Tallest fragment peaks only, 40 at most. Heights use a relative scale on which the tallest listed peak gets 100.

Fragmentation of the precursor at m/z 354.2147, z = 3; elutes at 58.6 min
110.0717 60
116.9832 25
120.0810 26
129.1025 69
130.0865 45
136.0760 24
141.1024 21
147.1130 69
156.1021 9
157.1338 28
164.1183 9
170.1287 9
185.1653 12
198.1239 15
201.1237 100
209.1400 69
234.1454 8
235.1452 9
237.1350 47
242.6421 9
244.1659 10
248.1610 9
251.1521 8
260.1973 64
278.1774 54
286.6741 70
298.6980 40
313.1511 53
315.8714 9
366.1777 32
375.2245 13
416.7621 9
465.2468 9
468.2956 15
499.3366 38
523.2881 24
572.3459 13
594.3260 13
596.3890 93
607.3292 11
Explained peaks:
| m/z | ion |
|---|---|
| 147.11 | y1 |
| 499.34 | y4 |
| 596.39 | y5 |
| 298.70 | y5^2+ |
| 416.76 | y7^2+ |
| 278.18 | y7^3+ |
| 315.87 | y8^3+ |
| 366.18 | b3 |
| 465.25 | b4 |
| 129.10 | y1-H2O |
| 130.09 | y1-NH3 |
| 201.12 | a2 |
| 110.07 | immonium H |
Match: DIHVPPRVK - 98%
Modified residues: none
Formula: C48H81N15O12
Theoretical neutral mass: 1059.6189 Da
Precursor mass error: +3.2 ppm
Cleavages seen: 6 of 8
From protein: Stomatin-like protein 2, mitochondrial (STOML2, Q9UJZ1)
Position in protein: 179-187
Neutral mass: 1059.622 Da

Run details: Derived from Homo sapiens. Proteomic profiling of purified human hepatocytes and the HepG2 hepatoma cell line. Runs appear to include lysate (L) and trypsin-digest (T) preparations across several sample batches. Experimental condition: method: Q Exactive, LC-MS/MS. Proteolytic enzyme: trypsin. Fragmentation technique: HCD.